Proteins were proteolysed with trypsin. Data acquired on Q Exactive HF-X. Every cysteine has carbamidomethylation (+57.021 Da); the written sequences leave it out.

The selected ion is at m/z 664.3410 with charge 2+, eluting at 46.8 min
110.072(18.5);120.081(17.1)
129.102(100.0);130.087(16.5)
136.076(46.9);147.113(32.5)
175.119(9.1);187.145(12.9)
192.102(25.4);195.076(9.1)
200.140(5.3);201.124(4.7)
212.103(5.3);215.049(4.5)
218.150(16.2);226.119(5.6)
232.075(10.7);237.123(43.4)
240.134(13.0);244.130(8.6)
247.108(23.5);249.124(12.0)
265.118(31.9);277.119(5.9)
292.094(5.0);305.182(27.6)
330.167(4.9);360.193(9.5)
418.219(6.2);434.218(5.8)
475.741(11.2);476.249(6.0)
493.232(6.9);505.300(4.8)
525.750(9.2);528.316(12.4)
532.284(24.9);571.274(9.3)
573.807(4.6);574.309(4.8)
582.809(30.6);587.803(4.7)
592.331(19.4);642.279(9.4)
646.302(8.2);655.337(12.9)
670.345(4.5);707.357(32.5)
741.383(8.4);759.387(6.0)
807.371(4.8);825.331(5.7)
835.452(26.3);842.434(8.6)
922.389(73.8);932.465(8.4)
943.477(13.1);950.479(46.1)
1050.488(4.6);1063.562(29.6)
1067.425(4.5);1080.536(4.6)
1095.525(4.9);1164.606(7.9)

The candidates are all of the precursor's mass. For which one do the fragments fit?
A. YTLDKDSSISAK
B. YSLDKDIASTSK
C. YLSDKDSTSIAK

Option A.

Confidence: secure, 99%
Matched peaks: 129.102 -> y_1-H2O, 130.087 -> y_1-NH3, 136.076 -> Imm-Y, 147.113 -> y_1, 200.140 -> y_2-H2O, 201.124 -> y_2-NH3, 218.150 -> y_2, 237.123 -> a_2, 244.130 -> DK internal, 247.108 -> b_2-H2O, 265.118 -> b_2, 305.182 -> y_3, 330.167 -> TLD internal, 360.193 -> b_3-H2O, 475.741 -> y_9++, 493.232 -> b_4, 505.300 -> y_5, 532.284 -> y_10++, 573.807 -> y_11-H2O++, 574.309 -> y_11-H2O++ isotope, 582.809 -> y_11++, 592.331 -> y_6, 655.337 -> precursor-H2O++, 707.357 -> y_7, 835.452 -> y_8, 932.465 -> y_9-H2O, 950.479 -> y_9, 1063.562 -> y_10, 1164.606 -> y_11
Probably co-isolated: NPNNCFYHTTAVHCVR, 3+, precursor 663.96. Ions: 175.119 -> y_1, 212.103 -> b_2, 434.218 -> y_3, 571.274 -> y_4, 670.345 -> y_5, 741.383 -> y_6, 842.434 -> y_7, 943.477 -> y_8, 1080.536 -> y_9